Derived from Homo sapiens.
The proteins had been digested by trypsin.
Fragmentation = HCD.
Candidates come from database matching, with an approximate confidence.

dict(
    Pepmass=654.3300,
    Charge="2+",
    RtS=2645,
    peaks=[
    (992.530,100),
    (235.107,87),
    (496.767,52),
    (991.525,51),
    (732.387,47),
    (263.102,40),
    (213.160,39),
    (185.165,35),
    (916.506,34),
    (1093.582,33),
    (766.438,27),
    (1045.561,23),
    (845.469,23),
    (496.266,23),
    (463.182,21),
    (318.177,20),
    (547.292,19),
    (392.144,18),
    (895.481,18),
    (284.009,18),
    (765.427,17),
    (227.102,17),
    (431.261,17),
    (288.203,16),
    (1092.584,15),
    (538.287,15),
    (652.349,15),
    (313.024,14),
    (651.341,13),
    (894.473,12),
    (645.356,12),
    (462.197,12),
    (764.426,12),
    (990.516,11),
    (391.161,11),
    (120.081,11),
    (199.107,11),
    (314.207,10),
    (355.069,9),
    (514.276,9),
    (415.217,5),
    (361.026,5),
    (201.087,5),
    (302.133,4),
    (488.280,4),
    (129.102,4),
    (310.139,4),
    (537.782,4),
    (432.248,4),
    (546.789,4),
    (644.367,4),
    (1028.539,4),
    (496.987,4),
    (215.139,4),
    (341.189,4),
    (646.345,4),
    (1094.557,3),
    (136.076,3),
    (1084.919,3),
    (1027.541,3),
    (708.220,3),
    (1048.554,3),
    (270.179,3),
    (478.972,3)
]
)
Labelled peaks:
* 318.177 = y3 +GNK
* 431.261 = y4 +I
* 645.356 = y6 +DV
* 732.387 = y7 +S
* 845.469 = y8 +I
* 916.506 = y9 +A
* 263.102 = b2 +DF
* 392.144 = b3 +Q[Deamidated]
* 463.182 = b4 +A
* 129.102 = y1-H2O
* 1027.541 = y10-H2O
* 514.276 = y10-H2O^2
* 235.107 = a2
* 270.179 = internal-VIG
* 302.133 = internal-SDV
* 415.217 = internal-ISDV
* 120.081 = Imm-F
* 1028.539 = y10-H2O 13C
Peptide: DFQ[Deamidated]AISDVIGNK (high)
Formula: C57H90N14O21 | Precursor mass error: +3.8 ppm | Bond coverage: 7 of 11 | From protein: REST corepressor 1 (RCOR1, Q9UKL0) | Species: Homo sapiens | Observed mass: 1306.645 Da | Order not fixed by the main ion series: D1-F2, D7-V8, G10-K12